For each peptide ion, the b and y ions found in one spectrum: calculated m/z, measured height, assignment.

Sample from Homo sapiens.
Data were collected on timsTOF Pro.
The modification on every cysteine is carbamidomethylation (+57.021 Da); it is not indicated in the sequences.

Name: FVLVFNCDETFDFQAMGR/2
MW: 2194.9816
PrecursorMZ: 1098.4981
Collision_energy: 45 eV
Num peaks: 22
232.14 382 y2
247.14 567 b2
360.23 999 b3
363.18 306 y3
434.22 609 y4
459.30 756 b4
562.28 399 y5
606.36 281 b5
709.35 319 y6
720.41 558 b6
824.37 466 y7
880.44 239 b7
971.44 395 y8
995.47 222 b8
1072.49 285 y9
1124.51 134 b9
1201.53 59 y10
1225.56 126 b10
1316.56 118 y11
1476.59 105 y12
1590.63 147 y13
1634.72 92 b13

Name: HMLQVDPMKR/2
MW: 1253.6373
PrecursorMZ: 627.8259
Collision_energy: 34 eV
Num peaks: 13
269.11 343 b2
303.21 215 y2
382.19 239 b3
510.25 227 b4
531.31 999 y4
609.32 343 b5
646.33 140 y5
724.34 210 b6
745.40 252 y6
873.46 239 y7
986.55 330 y8
1080.53 107 b9
1117.59 41 y9

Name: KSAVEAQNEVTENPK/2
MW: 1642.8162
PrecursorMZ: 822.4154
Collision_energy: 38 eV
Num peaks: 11
244.17 999 y2
358.21 387 y3
386.24 951 b4
515.28 854 b5
586.32 580 b6
588.30 902 y5
687.37 226 y6
714.38 709 b7
1058.51 725 y9
1157.58 419 b11
1258.59 725 y11

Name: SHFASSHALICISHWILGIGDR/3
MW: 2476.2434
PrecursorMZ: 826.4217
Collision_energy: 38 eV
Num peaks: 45
225.10 999 b2
347.17 361 y3
372.17 392 b3
377.67 638 b7^2+
413.19 502 b8^2+
443.20 293 b4
460.25 267 y4
469.73 392 b9^2+
517.27 706 y5
526.27 178 b10^2+
530.24 214 b5
533.79 664 y9^2+
577.31 261 y10^2+
606.28 256 b11^2+
617.27 382 b6
630.36 601 y6
662.83 136 b12^2+
706.34 293 b13^2+
713.87 125 y12^2+
743.44 293 y7
754.33 52 b7
770.41 230 y13^2+
774.87 622 b14^2+
825.36 419 b8
826.95 131 y14^2+
862.47 110 y15^2+
867.91 366 b15^2+
924.45 288 b16^2+
929.52 204 y8
931.00 141 y16^2+
938.45 162 b9
974.51 324 y17^2+
981.00 267 b17^2+
1009.51 199 b18^2+
1018.03 497 y18^2+
1051.53 298 b10
1053.55 492 y19^2+
1066.58 256 y9
1127.08 408 y20^2+
1152.07 392 b21^2+
1153.61 209 y10
1211.56 110 b11
1266.70 115 y11
1324.65 52 b12
1411.68 52 b13

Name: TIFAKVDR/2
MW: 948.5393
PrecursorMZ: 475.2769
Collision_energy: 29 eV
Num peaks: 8
290.15 779 y2
362.21 534 b3
433.24 511 b4
517.31 569 y4
588.35 743 y5
660.41 407 b6
735.41 116 y6
775.43 999 b7

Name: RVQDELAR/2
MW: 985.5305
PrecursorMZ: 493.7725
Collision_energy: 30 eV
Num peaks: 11
246.16 320 y2
359.24 809 y3
384.24 143 b3
488.28 999 y4
499.26 883 b4
603.31 279 y5
628.30 421 b5
731.37 401 y6
741.39 251 b6
812.43 292 b7
830.44 279 y7

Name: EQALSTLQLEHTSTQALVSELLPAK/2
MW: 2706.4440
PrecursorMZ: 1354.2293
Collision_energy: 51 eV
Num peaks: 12
315.20 134 y3
428.29 999 y4
541.37 573 y5
630.31 366 b6
670.41 122 y6
757.45 426 y7
871.45 670 b8
969.60 122 y9
1040.64 305 y10
1113.58 244 b10
1250.64 426 b11
1356.77 317 y13

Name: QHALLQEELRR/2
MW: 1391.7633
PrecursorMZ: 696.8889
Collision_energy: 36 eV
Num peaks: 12
266.12 999 b2
337.16 353 b3
444.30 184 y3
450.25 645 b4
563.33 384 b5
573.35 338 y4
691.39 661 b6
702.39 369 y5
820.43 154 b7
830.45 154 y6
949.47 599 b8
1056.62 461 y8

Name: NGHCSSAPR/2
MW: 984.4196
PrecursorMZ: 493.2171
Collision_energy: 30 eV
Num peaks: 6
309.13 285 b3
469.16 58 b4
556.19 47 b5
677.30 999 y6
814.36 172 y7
871.38 54 y8

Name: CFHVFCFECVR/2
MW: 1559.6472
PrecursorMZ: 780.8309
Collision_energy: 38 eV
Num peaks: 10
434.22 421 y3
445.17 406 b3
544.23 437 b4
691.30 624 b5
710.33 999 y5
851.33 289 b6
870.36 117 y6
1017.43 390 y7
1253.56 453 y9
1386.54 273 b10

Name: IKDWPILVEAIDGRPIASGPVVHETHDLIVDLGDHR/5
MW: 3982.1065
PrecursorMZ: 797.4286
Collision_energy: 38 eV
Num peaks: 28
242.19 548 b2
312.18 362 y2
320.68 300 b5^2+
357.21 575 b3
406.21 265 y7^2+
462.75 424 y8^2+
484.23 371 y4
543.29 239 b4
576.80 663 y10^2+
597.31 398 y5
640.35 203 b5
645.33 256 y11^2+
712.34 999 y6
725.90 530 b13^2+
753.43 760 b6
803.95 195 b14^2+
811.41 389 y7
828.91 310 y14^2+
866.51 486 b7
878.44 389 y15^2+
924.49 300 y8
965.58 345 b8
976.50 495 y17^2+
1005.01 203 y18^2+
1016.56 336 b19^2+
1114.63 230 b21^2+
1152.60 195 y10
1289.66 433 y11

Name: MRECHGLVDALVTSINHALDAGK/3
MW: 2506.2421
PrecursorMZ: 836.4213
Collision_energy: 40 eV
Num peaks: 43
275.17 232 y3
288.15 213 b2
357.64 302 b5^2+
386.15 386 b6^2+
390.20 109 y4
413.21 237 y8^2+
442.70 311 b7^2+
469.76 237 y9^2+
492.23 391 b8^2+
503.28 64 y5
513.27 509 y10^2+
549.74 905 b9^2+
563.80 119 y11^2+
574.32 143 y6
585.26 999 b10^2+
613.33 129 y12^2+
641.81 504 b11^2+
669.87 203 y13^2+
691.34 321 b12^2+
705.39 336 y14^2+
711.38 302 y7
714.28 64 b5
741.86 49 b13^2+
771.30 223 b6
825.42 119 y8
884.39 109 b7
898.94 49 b16^2+
938.51 104 y9
967.47 114 b17^2+
983.45 124 b8
1002.99 173 b18^2+
1025.54 114 y10
1059.53 317 b19^2+
1098.48 163 b9
1110.56 242 y21^2+
1117.05 203 b20^2+
1126.59 331 y11
1169.52 272 b10
1181.08 232 b22^2+
1225.65 153 y12
1282.60 104 b11
1338.74 109 y13
1409.77 49 y14

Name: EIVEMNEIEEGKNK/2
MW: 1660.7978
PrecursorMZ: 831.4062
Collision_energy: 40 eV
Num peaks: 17
243.13 611 b2
261.16 255 y2
342.20 566 b3
389.25 455 y3
446.27 999 y4
471.24 133 b4
575.31 588 y5
602.29 511 b5
704.36 566 y6
716.33 444 b6
817.44 122 y7
845.37 400 b7
946.48 555 y8
1060.53 278 y9
1191.57 111 y10
1320.61 122 y11
1419.68 289 y12

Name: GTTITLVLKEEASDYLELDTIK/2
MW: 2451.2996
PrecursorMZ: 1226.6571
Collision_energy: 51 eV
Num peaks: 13
260.20 981 y2
361.24 531 y3
373.21 369 b4
476.27 468 y4
587.34 999 b6
589.36 252 y5
686.41 189 b7
718.40 243 y6
799.49 315 b8
927.59 477 b9
1056.63 657 b10
1196.60 207 y10
1396.68 243 y12